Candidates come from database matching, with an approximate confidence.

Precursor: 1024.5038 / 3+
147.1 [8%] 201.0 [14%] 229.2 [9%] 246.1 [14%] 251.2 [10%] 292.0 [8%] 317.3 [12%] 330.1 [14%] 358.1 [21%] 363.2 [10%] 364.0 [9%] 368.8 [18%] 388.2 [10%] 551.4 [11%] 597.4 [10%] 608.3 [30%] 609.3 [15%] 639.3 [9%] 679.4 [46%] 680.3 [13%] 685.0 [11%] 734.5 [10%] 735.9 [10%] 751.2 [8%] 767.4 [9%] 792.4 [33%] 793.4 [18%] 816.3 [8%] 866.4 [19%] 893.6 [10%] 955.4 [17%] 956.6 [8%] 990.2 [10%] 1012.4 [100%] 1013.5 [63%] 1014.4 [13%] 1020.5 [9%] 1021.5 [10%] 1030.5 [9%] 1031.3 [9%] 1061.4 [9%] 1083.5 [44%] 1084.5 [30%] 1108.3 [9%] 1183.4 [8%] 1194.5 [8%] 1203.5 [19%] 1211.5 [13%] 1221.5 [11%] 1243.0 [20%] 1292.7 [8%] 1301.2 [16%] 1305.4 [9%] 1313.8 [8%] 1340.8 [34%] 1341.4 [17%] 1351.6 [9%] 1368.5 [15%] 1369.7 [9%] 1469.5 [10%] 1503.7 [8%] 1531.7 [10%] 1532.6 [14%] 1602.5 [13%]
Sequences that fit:
  EVEIAENVHSIFYAEEQAGYIAGYAAVK, probability 99%
Modified residues: none
Molecular formula: C140H207N33O45
Theoretical neutral mass: 3070.4924 Da
Mass error: -0.9 ppm
Explained intensity: 68%
Backbone bonds with an ion: 18 of 27
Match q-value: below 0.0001
Protein: Basic membrane protein (HMPREF0389_01008, D6GQN3)
Location: 141-168
Species: Filifactor alocis
Precursor neutral mass: 3070.490 Da
Peak identities: 147.1 -> y1, 246.1 -> y2, 388.2 -> y4, 608.3 -> y6, 679.4 -> y7, 792.4 -> y8, 955.4 -> y9, 1012.4 -> y10, 1083.5 -> y11, 1211.5 -> y12, 1340.8 -> y13, 1469.5 -> y14, 1301.2 -> y24^2+, 358.1 -> b3, 1021.5 -> b9, 1221.5 -> b11, 1368.5 -> b12, 685.0 -> b12^2+, 1531.7 -> b13, 1030.5 -> b18^2+, 1194.5 -> y12-17, 1203.5 -> b11-18, 1351.6 -> b12-17, 330.1 -> a3, 1503.7 -> a13, 229.2 -> b2 or y2-17, 866.4 -> b15^2+ or b8-18, 609.3 -> y6 isotope, 680.3 -> y7 isotope, 793.4 -> y8 isotope, 956.6 -> y9 isotope, 1013.5 -> y10 isotope, 1084.5 -> y11 isotope

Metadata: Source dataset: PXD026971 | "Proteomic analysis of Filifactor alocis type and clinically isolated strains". The sample derives from Filifactor alocis. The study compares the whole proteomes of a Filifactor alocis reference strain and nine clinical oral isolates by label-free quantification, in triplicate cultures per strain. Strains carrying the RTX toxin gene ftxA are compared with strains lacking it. Proteolysis was carried out with trypsin. Setup: Orbitrap Fusion, HCD. Fragment m/z values are accurate only to about 0.5.